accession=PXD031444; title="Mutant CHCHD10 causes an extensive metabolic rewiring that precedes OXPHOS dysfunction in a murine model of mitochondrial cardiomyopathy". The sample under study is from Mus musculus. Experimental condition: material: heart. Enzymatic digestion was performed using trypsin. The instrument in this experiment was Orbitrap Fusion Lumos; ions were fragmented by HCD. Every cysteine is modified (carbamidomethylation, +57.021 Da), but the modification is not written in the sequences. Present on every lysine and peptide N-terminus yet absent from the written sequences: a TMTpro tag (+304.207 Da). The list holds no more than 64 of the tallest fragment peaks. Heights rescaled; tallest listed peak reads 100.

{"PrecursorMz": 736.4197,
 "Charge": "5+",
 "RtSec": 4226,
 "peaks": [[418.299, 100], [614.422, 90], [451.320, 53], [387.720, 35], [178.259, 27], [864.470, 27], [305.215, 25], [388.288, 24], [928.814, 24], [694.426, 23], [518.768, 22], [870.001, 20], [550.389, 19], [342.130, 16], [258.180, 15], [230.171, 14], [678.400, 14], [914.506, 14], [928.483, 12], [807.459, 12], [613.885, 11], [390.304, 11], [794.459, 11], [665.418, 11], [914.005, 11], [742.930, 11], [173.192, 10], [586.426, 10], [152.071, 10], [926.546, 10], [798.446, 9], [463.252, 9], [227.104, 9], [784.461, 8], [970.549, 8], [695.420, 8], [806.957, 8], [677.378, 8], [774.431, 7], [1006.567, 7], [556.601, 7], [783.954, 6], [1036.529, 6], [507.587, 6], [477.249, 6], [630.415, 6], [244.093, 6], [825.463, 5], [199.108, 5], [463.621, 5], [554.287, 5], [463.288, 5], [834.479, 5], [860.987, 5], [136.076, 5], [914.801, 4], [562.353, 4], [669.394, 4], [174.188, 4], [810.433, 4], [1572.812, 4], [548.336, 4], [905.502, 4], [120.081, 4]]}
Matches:
- IPVP[+15.9949]EDKYTALVDQEEKEDVK (toss-up)
Labelled peaks: 136.08 Y immonium, 244.09 DQ internal, 305.22 tag ion, 390.30 a1, 418.30 b1, 451.32 y1, 548.34 DK internal, 550.39 y2, 562.35 EK internal, 586.43 a3, 613.89 y5^2, 614.42 b3, 665.42 y3, 677.38 EDK internal, 678.40 y6^2, 742.93 y7^2, 783.95 b8^2, 784.46 b8^2 iso1, 794.46 y4, 798.45 y8-NH3^2, 806.96 y8^2, 807.46 y8^2 iso1, 834.48 b9^2, 860.99 b10-H2O^2, 864.47 y9^2, 870.00 b10^2, 914.01 y10^2, 914.51 y10^2 iso1, 926.55 b11^2, 970.55 y11^2